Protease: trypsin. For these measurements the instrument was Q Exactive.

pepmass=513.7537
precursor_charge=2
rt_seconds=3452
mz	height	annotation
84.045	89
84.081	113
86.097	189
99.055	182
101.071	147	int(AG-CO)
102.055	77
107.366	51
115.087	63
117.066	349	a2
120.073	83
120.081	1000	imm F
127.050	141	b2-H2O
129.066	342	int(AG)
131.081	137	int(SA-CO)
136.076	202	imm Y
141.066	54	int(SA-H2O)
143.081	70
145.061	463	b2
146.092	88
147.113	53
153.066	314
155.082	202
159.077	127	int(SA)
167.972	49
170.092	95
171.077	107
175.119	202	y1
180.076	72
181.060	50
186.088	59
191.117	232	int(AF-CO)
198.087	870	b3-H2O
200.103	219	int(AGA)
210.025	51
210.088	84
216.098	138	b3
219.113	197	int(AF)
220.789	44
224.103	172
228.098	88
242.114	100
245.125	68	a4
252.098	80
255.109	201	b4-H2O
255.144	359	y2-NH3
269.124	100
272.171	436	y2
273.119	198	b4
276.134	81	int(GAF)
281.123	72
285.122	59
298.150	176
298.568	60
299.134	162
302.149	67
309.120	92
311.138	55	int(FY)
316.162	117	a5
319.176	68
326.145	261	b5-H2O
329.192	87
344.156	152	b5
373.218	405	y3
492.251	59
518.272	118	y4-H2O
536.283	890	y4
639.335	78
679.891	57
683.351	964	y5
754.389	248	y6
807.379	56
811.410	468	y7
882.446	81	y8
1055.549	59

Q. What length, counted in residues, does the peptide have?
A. Its length is 10 residues.

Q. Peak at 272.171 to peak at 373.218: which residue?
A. The distance between the peaks is 101.047, which fits the residue mass of threonine (T), 101.048.

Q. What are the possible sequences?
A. GSAGAFYTPR
Confidence: 99%

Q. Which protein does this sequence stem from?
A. Small ribosomal subunit protein mS29 (CHLRE_03g176700v5, A0A2K3DXG4), residues 83 to 92.

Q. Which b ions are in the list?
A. b2, b3, b4 and b5.